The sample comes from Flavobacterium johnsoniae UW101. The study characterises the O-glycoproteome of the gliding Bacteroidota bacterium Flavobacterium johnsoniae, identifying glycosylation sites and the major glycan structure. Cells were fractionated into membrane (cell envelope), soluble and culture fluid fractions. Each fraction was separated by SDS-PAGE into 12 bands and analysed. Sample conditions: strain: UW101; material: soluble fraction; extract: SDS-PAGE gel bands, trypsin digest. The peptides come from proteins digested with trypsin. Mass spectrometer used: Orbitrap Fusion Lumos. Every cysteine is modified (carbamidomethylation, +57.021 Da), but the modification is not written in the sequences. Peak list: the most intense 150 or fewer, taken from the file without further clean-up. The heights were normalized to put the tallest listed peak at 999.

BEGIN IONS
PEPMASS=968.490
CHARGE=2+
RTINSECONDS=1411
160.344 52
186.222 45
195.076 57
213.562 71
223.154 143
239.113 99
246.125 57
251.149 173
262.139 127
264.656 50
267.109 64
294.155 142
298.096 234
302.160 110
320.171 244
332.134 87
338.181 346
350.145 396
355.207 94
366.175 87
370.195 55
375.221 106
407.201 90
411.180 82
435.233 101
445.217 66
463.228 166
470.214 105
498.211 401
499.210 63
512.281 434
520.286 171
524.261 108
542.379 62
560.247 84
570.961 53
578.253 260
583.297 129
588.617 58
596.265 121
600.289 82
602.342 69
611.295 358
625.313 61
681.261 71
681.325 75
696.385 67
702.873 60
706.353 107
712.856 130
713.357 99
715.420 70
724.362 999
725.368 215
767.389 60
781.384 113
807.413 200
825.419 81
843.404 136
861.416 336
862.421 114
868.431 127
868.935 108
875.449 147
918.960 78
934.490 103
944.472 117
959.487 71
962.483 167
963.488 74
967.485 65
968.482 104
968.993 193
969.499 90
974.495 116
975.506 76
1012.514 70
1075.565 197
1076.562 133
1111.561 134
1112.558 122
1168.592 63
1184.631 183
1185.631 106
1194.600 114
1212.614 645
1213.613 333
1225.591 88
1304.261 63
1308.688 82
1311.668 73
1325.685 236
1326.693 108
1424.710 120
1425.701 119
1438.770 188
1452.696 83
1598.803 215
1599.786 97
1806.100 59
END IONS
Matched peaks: int HL-28 223.154, int TH 239.113, int HL 251.149, y2 262.139, int HC 298.096, b3-18 320.171, b3 338.181, int HPD 350.145, int DHI 366.175, y3 375.221, int HCL 411.180, int LHPD 463.228, a4 470.214, b4 498.211, b4 M+1 499.210, y4 512.281, int HCLI 524.261, int PDHID 578.253, a5 583.297, b5 611.295, y6-18 706.353, b12^2 712.856, b12^2 M+1 713.357, y6 724.362, y6 M+1 725.368, b13^2 781.384, b7-18 807.413, b7 825.419, y7-18 843.404, y7 861.416, y7 M+1 862.421, y14^2 868.431, y14^2 M+1 868.935, y15^2 918.960, a8 934.490, b8-18 944.472, prec-18^2 959.487, b8 962.483, b8 M+1 963.488, y8 974.495, y8 M+1 975.506, b9 1075.565, b9 M+1 1076.562, y9 1111.561, y9 M+1 1112.558, a10 1184.631, a10 M+1 1185.631, b10 1212.614, b10 M+1 1213.613, y11 1325.685, y11 M+1 1326.693, b12 1424.710, y12 1438.770, y13 1598.803
Sequences that fit:
  VTHCLITHLHPDHIDK (prob. 0.99)
Mods: only the fixed ones
Calculated mass: 1934.9785 Da
Explained intensity: 73%
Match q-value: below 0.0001
Neutral mass: 1934.965 Da
Order not shown by the fragments: I6-T7, P11-D12, D15-K16